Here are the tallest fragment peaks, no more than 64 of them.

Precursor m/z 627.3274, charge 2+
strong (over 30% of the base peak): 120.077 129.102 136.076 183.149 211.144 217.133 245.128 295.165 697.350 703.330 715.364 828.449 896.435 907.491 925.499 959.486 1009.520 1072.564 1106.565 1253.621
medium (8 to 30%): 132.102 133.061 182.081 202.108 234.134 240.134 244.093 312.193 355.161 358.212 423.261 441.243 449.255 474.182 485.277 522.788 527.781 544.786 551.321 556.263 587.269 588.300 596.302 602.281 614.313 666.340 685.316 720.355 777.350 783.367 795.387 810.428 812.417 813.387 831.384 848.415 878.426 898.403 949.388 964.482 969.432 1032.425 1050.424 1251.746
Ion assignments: 1106.565 -> y9, 896.435 -> y7, 217.133 -> a2, 245.128 -> b2, 1009.520 -> y8, 959.486 -> b8, 183.149 -> PL-CO internal, 703.330 -> b6, 136.076 -> imm. Y, 295.165 -> y2, 1072.564 -> b9, 211.144 -> PL internal, 831.384 -> b7, 182.081 -> y1, 556.263 -> PLTED internal, 795.387 -> y6, 358.212 -> b3, 666.340 -> y5, 813.387 -> b7-H2O, 544.786 -> y9-H2O(2+), 551.321 -> y4, 474.182 -> TEDQ internal, 423.261 -> y3, 588.300 -> b5, 685.316 -> b6-H2O, 312.193 -> PLT internal, 441.243 -> b4-H2O, 878.426 -> y7-H2O, 527.781 -> b9-H2O(2+), 244.093 -> DQ internal
Interpretation: FPLTEDQKLY [0.99]
Mods: none; Chemical formula: C59H88N12O18; Monoisotopic mass: 1252.6340 Da; Bonds covered: 9 of 9; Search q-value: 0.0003; From protein: Bifunctional 3'-5' exonuclease/ATP-dependent helicase WRN (WRN, Q14191); Organism: Homo sapiens; Order taken from the database: none

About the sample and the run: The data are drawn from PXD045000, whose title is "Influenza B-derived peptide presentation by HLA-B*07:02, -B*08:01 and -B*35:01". Biological source: Homo sapiens. Experimental condition: strain: C1R.B*35:01; material: B-lymphoblastoid cells; genotype: transfected with HLA-B*35:01; treatment: uninfected; extract: HLA class I peptides immunopurified with W6/32 antibody; fraction: pool 1. These are peptides measured without any protease digest. The instrument was Q Exactive.